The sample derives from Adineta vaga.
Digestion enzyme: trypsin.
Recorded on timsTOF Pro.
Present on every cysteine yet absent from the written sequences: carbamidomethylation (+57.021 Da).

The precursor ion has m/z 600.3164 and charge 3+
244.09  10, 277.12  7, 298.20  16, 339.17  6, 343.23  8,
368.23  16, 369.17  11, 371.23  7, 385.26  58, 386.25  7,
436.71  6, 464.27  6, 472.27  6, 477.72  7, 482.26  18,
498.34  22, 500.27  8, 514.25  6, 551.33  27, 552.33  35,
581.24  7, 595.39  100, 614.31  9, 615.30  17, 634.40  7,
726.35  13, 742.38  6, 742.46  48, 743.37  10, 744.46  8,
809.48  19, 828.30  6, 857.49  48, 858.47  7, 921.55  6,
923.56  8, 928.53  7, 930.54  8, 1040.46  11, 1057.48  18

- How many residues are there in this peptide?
  Number of residues: 15.

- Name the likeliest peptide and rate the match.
  EKEIDQQADFPIPIR [very high, 99%]

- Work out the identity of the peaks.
  internal DQ 244.09, y5^2+ 298.20, y3-NH3 368.23, b3-H2O 369.17, internal KEI 371.23, y3 385.26, b4-H2O 482.26, y4 498.34, b4 500.27, y5 595.39, b5 615.30, y6 742.46, b6 743.37, y7 857.49, y8 928.53, b9-NH3 1040.46, b9 1057.48